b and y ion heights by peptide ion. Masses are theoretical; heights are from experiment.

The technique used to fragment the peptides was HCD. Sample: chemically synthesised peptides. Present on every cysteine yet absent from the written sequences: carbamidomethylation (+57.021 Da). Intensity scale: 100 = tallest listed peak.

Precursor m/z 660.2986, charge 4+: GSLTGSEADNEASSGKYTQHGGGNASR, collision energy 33
145.06|15.0% = b2
175.12|23.0% = y1
258.14|10.0% = b3
262.15|4.0% = y2
359.19|20.0% = b4
378.18|23.0% = y8++
416.21|4.0% = b5
492.73|7.0% = y10++
503.25|5.0% = b6
526.59|7.0% = y16+++
561.27|21.0% = y6
569.60|5.0% = y17+++
574.27|19.0% = y11++
607.61|9.0% = y18+++
618.30|79.0% = y7
638.31|11.0% = y12++
645.96|7.0% = y19+++
666.82|30.0% = y13++
669.64|20.0% = y20+++
710.34|38.0% = y14++
712.65|13.0% = y21+++
741.66|16.0% = y22+++
746.33|7.0% = b16++
753.86|83.0% = y15++
755.35|61.0% = y8
760.67|22.0% = y23+++
789.37|100.0% = y16++
794.35|21.0% = y24+++
853.90|31.0% = y17++
883.41|13.0% = y9
910.92|26.0% = y18++
968.43|42.0% = y19++
984.46|24.0% = y10
1003.95|28.0% = y20++
1068.47|6.0% = y21++
1147.52|16.0% = y11

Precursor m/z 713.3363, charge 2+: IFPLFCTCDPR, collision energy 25
261.16|12.0% = b2
272.17|73.0% = y2
358.21|7.0% = b3
471.30|2.0% = b4
547.23|1.0% = y4
583.26|100.0% = y9++
618.36|2.0% = b5
648.28|3.0% = y5
656.79|8.0% = y10++
808.31|9.0% = y6
955.38|18.0% = y7
1068.46|5.0% = y8
1154.50|3.0% = b9
1165.51|31.0% = y9

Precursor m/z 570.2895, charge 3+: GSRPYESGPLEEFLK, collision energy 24
145.06|2.0% = b2
147.11|6.0% = y1
260.20|3.0% = y2
301.16|4.0% = b3
345.66|12.0% = b6++
389.18|12.0% = b7++
407.27|4.0% = y3
417.69|22.0% = b8++
438.25|100.0% = y7++
466.22|12.0% = b9++
466.76|28.0% = y8++
510.27|9.0% = y9++
522.76|6.0% = b10++
536.31|9.0% = y4
561.28|10.0% = b5
587.28|3.0% = b11++
651.80|2.0% = b12++
665.35|28.0% = y5
690.32|26.0% = b6
704.85|1.0% = y12++
725.34|2.0% = b13++
777.35|19.0% = b7
778.43|19.0% = y6
781.88|1.0% = b14++
782.90|2.0% = y13++
834.37|47.0% = b8
875.49|40.0% = y7
932.51|14.0% = y8
1019.54|13.0% = y9
1044.51|1.0% = b10

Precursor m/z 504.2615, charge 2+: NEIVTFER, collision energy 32
175.12|13.0% = y1
244.09|52.0% = b2
304.16|4.0% = y2
357.18|19.0% = b3
451.23|12.0% = y3
552.28|59.0% = y4
651.35|100.0% = y5
764.43|68.0% = y6
893.47|3.0% = y7

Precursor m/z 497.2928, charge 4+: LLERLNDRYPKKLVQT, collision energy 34
120.07|70.4% = y1
227.18|16.3% = b2
248.12|17.3% = y2
407.26|2.0% = y7++
460.28|4.1% = y4
492.28|3.1% = y12+++
505.79|14.3% = b8++
509.63|26.5% = b12+++
512.32|4.1% = b4
544.32|7.1% = y13+++
547.33|21.4% = b13+++
566.85|6.1% = y9++
580.35|35.7% = b14+++
587.32|79.6% = b9++
623.04|10.2% = b15+++
624.36|4.1% = y10++
625.03|100.0% = y15+++
699.90|23.5% = b11++
763.94|36.7% = b12++
854.47|9.2% = b7
870.02|4.1% = b14++